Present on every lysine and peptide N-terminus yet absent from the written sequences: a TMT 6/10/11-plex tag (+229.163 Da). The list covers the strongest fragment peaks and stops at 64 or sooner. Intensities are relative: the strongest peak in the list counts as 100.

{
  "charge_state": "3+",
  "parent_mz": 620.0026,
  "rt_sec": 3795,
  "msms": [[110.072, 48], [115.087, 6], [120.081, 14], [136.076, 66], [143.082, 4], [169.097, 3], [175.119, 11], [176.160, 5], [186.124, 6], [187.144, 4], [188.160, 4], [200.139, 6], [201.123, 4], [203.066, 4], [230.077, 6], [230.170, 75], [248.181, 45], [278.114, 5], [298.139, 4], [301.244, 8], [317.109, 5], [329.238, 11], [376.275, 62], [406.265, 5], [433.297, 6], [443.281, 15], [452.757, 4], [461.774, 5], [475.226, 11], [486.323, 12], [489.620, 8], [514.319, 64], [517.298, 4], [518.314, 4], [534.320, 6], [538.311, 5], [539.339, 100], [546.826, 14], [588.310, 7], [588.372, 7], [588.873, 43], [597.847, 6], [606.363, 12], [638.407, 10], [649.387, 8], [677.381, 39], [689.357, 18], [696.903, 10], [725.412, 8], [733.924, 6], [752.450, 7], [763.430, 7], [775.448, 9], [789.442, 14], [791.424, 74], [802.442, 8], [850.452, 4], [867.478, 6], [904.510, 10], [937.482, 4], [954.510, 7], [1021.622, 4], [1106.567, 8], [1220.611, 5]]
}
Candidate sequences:
- VNAYNLSDNVYK: 99%
Modifications: only the fixed ones
Formula: C78[13C]8H134N18[15N]2O25
Calculated monoisotopic mass: 1857.0038 Da
Intensity explained: 62%
Backbone bonds with an ion: 11 of 11
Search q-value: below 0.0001
What each peak is:
mz,ion
136.076,immonium Y
201.123,internal-LS
203.066,internal-SD
230.077,internal-DN
230.170,whole tag
278.114,internal-YN
301.244,a(1)
317.109,internal-SDN
329.238,b(1)
376.275,y(1)
443.281,b(2)
486.323,a(3)
514.319,b(3)
539.339,y(2)
638.407,y(3)
649.387,a(4)
677.381,b(4)
752.450,y(4)
763.430,a(5)
791.424,b(5)
850.452,y(5)-NH3
867.478,y(5)
904.510,b(6)
937.482,y(6)-NH3
954.510,y(6)
1106.567,b(8)
1220.611,b(9)

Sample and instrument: Taxonomy: Equus caballus. Sample details: strain: Warmblood; material: gluteus medius muscle; mixed groups: myofibrillar myopathy and control horses in one TMT10 set; extract: RIPA buffer protein extract, tryptic peptides. Proteins were digested with trypsin. Instrument: Q Exactive HF.